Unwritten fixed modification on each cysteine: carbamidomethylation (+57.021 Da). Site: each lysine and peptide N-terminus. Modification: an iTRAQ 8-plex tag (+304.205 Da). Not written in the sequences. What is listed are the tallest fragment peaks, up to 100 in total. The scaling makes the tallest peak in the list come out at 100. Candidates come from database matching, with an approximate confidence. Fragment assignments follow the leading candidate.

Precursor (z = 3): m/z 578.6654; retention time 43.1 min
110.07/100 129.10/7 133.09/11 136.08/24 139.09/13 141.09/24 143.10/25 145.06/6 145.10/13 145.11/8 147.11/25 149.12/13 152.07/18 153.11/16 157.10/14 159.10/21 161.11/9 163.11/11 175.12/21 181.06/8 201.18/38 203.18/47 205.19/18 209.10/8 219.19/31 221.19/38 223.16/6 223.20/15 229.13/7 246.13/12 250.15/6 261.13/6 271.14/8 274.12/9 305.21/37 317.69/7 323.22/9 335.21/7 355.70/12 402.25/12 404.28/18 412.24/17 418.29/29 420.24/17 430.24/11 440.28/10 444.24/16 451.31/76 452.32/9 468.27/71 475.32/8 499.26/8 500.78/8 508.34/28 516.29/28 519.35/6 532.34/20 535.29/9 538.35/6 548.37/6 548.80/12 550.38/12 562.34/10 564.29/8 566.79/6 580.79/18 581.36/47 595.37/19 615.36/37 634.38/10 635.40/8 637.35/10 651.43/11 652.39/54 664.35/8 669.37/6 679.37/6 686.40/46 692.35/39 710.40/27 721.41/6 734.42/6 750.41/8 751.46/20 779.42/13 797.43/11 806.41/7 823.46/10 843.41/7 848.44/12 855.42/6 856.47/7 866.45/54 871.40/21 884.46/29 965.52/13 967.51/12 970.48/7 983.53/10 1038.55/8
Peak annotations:
| m/z | ion |
|---|---|
| 451.31 | y1 |
| 508.34 | y2 |
| 595.37 | y3 |
| 652.39 | y4 |
| 751.46 | y5 |
| 468.27 | b1 |
| 581.36 | b2 |
| 710.40 | b3 |
| 797.43 | b4 |
| 884.46 | b5 |
| 983.53 | b6 |
| 634.38 | y4-H2O |
| 317.69 | y4-H2O^2 |
| 734.42 | y5-NH3 |
| 779.42 | b4-H2O |
| 866.45 | b5-H2O |
| 965.52 | b6-H2O |
| 440.28 | a1 |
| 856.47 | a5 |
| 136.08 | Y immonium |
Best candidate: YIESSVVGSGK
Confidence in the match: 0.99
Modified residues: only the fixed ones
Chemical formula: C63[13C]14H128N18[15N]2O24
Calculated monoisotopic mass: 1732.9821 Da
Bond coverage: 10 of 10
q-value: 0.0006
Termini: one end was not made by the enzyme
Residues whose order the peaks leave open: none

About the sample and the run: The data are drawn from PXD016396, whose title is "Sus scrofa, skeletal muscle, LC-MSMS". Organism of origin: Sus scrofa domesticus. Sample conditions: run type: fraction series; strain: Duroc x Landrace x Large White crossbred; material: longissimus dorsi skeletal muscle; multiplexed diets: control (1.31% lysine), lysine deficiency (0.83% lysine), lysine rescue, pooled reference; fraction: 14. Cleavage enzyme: trypsin. Instrument: Orbitrap Fusion; fragmentation: HCD.